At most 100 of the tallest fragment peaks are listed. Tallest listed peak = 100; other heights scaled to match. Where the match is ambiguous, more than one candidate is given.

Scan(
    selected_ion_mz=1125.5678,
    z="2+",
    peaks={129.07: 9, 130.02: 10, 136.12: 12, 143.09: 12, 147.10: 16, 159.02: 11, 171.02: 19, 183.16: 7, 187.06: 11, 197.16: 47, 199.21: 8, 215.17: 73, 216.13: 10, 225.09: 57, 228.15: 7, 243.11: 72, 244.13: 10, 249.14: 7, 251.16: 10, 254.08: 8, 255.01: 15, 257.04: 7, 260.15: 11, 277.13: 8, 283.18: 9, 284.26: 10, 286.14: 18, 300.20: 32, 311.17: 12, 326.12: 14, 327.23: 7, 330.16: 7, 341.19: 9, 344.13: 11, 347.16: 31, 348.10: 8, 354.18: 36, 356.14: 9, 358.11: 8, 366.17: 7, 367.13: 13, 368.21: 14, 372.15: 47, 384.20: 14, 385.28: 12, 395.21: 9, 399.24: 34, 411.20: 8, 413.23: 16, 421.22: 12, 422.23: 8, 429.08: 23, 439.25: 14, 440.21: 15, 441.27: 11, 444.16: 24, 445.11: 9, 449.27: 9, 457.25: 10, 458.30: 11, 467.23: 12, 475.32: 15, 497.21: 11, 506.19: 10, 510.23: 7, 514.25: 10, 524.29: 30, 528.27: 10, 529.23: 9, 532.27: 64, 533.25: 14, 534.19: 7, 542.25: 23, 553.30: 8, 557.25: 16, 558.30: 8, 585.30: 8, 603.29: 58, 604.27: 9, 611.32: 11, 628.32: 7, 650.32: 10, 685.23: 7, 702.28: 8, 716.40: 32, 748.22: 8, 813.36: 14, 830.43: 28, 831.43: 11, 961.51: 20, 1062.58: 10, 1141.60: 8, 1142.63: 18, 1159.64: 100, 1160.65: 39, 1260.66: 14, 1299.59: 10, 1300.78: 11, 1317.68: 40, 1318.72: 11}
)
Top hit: ELELGLDYGTPTMNLAGQSLK
Confidence: 99%
Competing matches: none
Calculated monoisotopic mass: 2249.1249 Da | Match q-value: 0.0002 | Residues whose order the peaks leave open: E1-L2, L4-G5, L6-Y8
What each peak is:
* 129.07 = y1-H2O
* 130.02 = y1-NH3
* 136.12 = imm(Y)
* 147.10 = y1
* 215.17 = a2
* 225.09 = b2-H2O
* 243.11 = b2
* 260.15 = y2
* 330.16 = y3-NH3
* 344.13 = a3
* 347.16 = y3
* 354.18 = b3-H2O
* 372.15 = b3
* 457.25 = a4 or y4-H2O
* 467.23 = b4-H2O
* 475.32 = y4
* 514.25 = a5 or y5-H2O
* 524.29 = b5-H2O
* 532.27 = y5
* 533.25 = y5 isotope
* 542.25 = b5
* 585.30 = y6-H2O
* 603.29 = y6
* 604.27 = y6 isotope
* 716.40 = y7
* 830.43 = y8
* 831.43 = y8 isotope
* 961.51 = y9
* 1062.58 = y10
* 1141.60 = y11-H2O
* 1159.64 = y11
* 1160.65 = y11 isotope
* 1260.66 = y12
* 1317.68 = y13
* 1318.72 = y13 isotope

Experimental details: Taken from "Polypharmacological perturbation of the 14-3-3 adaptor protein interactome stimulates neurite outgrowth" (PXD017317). The sample is from Rattus norvegicus. The sample: material: cortical neuron lysate; time: 7 days in vitro; extract: GST-14-3-3 epsilon pull-down. Digestion protease: trypsin. Acquisition was done on Orbitrap Fusion. Fragments were measured at unit resolution, so match them within 0.5 m/z.